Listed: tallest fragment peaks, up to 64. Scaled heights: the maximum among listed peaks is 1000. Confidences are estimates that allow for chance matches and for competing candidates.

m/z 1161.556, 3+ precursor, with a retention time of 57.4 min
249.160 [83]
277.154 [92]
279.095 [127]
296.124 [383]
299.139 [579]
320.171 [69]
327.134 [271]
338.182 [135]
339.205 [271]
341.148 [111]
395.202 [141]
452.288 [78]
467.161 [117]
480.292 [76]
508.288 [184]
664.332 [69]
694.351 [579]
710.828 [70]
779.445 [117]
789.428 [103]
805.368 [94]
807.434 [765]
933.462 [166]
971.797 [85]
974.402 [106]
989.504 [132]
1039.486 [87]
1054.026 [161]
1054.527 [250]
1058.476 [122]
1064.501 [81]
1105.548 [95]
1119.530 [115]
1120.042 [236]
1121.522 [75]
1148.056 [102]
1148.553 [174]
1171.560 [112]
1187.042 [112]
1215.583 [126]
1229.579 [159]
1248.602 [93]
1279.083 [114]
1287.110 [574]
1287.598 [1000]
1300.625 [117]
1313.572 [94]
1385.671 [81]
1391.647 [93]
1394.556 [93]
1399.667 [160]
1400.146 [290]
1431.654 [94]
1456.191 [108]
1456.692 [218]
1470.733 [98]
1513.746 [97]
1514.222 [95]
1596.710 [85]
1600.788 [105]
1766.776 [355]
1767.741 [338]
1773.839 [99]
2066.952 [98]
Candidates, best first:
1) LSHGLGEIPQFSWFHQIEMGYDPQLIYYN, high
Modified residues: none; Formula: C164H228N38O45S; Bonds covered: 14 of 28; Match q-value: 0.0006; Protein: Larval serum protein 1 alpha chain (Lsp1alpha, P11995); Position in protein: 370-398; Precursor neutral mass: 3481.646 Da
Peak annotations:
249.160 [83] ?
277.154 [92] ?
279.095 [127] y2-NH3
296.124 [383] y2
299.139 [579] ?
320.171 [69] b3-H2O
327.134 [271] ?
338.182 [135] b3
339.205 [271] int(IPQ)
341.148 [111] int(DPQ)
395.202 [141] b4
452.288 [78] int(PQLI)
467.161 [117] int(MGYD)
480.292 [76] a5
508.288 [184] b5
664.332 [69] ?
694.351 [579] b7
710.828 [70] ?
779.445 [117] a8
789.428 [103] b8-H2O
805.368 [94] ?
807.434 [765] b8
933.462 [166] ?
971.797 [85] ?
974.402 [106] ?
989.504 [132] b17(2+)
1039.486 [87] ?
1054.026 [161] b18(2+)
1054.527 [250] b18(2+) iso1
1058.476 [122] ?
1064.501 [81] ?
1105.548 [95] ?
1119.530 [115] b19(2+)
1120.042 [236] ?
1121.522 [75] ?
1148.056 [102] b20(2+)
1148.553 [174] b20(2+) iso1
1171.560 [112] ?
1187.042 [112] ?
1215.583 [126] ?
1229.579 [159] b21(2+)
1248.602 [93] ?
1279.083 [114] ?
1287.110 [574] b22(2+)
1287.598 [1000] ?
1300.625 [117] ?
1313.572 [94] ?
1385.671 [81] ?
1391.647 [93] ?
1394.556 [93] ?
1399.667 [160] b24(2+)
1400.146 [290] ?
1431.654 [94] ?
1456.191 [108] b25(2+)
1456.692 [218] b25(2+) iso1
1470.733 [98] ?
1513.746 [97] ?
1514.222 [95] ?
1596.710 [85] ?
1600.788 [105] ?
1766.776 [355] ?
1767.741 [338] ?
1773.839 [99] ?
2066.952 [98] ?

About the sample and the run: organism=Drosophila melanogaster. Larval hemolymph was collected; biotinylated proteins were captured on NeutrAvidin beads, trypsin-digested and desalted on SDB tips. Peptides ran on EASY-nLC 1200 with a C18 nano column and Q Exactive in data-dependent mode, with label-free quantification. Experimental condition: material: larval hemolymph; genotype: fat body Mgat2-V5-TurboID (Golgi-targeted); treatment: wing disc ablation. Protease used: trypsin. Fragment spectra were generated by HCD and measured on Q Exactive.